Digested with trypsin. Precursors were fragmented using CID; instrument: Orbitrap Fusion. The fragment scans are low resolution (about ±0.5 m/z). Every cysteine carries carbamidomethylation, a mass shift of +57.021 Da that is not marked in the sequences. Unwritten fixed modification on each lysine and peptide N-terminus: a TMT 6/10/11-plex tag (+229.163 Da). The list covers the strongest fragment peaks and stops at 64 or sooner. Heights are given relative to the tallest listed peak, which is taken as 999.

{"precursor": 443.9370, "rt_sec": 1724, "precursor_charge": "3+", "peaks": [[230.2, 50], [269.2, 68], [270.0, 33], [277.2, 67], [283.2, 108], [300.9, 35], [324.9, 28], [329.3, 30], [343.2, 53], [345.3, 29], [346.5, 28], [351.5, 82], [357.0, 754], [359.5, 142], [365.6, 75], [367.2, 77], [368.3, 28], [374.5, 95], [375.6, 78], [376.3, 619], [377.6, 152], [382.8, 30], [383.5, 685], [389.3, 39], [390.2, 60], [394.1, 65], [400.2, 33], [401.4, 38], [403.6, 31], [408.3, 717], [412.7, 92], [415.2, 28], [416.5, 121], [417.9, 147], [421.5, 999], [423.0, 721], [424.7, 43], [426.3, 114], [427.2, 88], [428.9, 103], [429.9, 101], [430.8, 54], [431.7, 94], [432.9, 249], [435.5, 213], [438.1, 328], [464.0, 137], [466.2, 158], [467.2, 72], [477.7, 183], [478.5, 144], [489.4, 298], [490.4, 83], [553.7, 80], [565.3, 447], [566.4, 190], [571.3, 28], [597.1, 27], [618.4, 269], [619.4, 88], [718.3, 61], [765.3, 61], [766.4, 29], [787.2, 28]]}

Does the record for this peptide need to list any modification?
Yes. Modification list: oxidation on M4.

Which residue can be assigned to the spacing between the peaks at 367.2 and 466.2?
Gap 99.0: valine (V), residue mass 99.1.

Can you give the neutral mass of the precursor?
A neutral mass of 1328.789 Da follows from (m/z − 1.00728) × 3.

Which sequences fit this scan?
HVVM(ox)ELK (almost certain)

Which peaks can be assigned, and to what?
y1 = 376.3, y2 = 489.4, y3 = 618.4, y4++ = 383.5, y5++ = 432.9, b1 = 367.2, b2 = 466.2, b3 = 565.3, b3++ = 283.2, b4++ = 357.0, b5++ = 421.5, b6++ = 477.7, b1 13C = 368.3, y2 13C = 490.4, b3 13C = 566.4, y3 13C = 619.4

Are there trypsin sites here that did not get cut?
Count: 0.